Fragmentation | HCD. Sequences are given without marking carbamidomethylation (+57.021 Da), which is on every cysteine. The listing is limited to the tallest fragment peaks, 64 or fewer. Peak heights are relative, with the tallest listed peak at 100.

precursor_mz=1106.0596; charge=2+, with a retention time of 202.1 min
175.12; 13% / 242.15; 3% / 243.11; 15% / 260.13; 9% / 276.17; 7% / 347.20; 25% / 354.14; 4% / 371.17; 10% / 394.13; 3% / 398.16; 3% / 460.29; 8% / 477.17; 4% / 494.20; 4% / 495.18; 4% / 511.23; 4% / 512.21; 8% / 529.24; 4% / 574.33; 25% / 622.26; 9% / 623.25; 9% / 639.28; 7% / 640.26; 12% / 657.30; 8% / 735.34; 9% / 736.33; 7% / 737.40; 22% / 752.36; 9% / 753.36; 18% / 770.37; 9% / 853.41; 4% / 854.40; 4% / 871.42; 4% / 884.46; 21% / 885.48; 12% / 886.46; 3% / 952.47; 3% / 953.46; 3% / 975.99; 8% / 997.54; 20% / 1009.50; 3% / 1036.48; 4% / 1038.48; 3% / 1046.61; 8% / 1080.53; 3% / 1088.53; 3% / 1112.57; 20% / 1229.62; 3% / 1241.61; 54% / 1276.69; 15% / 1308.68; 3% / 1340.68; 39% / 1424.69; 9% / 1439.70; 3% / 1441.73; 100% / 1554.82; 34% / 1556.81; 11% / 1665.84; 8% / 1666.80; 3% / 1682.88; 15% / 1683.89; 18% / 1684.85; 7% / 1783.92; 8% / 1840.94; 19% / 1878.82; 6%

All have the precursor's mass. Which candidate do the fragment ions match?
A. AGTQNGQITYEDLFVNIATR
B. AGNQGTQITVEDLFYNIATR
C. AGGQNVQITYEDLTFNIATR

AGNQGTQITVEDLFYNIATR, choice B.

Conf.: 99%
Ion assignments: 175.12 (y1+ +R), 276.17 (y2+ +T), 347.20 (y3+ +A), 460.29 (y4+ +I), 574.33 (y5+ +N), 737.40 (y6+ +Y), 884.46 (y7+ +F), 997.54 (y8+ +L), 1112.57 (y9+ +D), 1241.61 (y10+ +E), 1340.68 (y11+ +V), 1441.73 (y12+ +T), 1554.82 (y13+ +I), 1682.88 (y14+ +Q), 1783.92 (y15+ +T), 1840.94 (y16+ +G), 243.11 (b3+ +AGN), 371.17 (b4+ +Q), 529.24 (b6+ +GT), 657.30 (b7+ +Q), 770.37 (b8+ +I), 871.42 (b9+ +T), 1424.69 (y12-NH3+), 1665.84 (y14-NH3+), 975.99 (y17-H2O++), 354.14 (b4-NH3+), 511.23 (b6-H2O+), 512.21 (b6-NH3+), 639.28 (b7-H2O+), 640.26 (b7-NH3+), 752.36 (b8-H2O+), 753.36 (b8-NH3+), 853.41 (b9-H2O+), 854.40 (b9-NH3+), 952.47 (b10-H2O+), 953.46 (b10-NH3+), 242.15 (int(QI)), 1683.89 (y14+ M+1)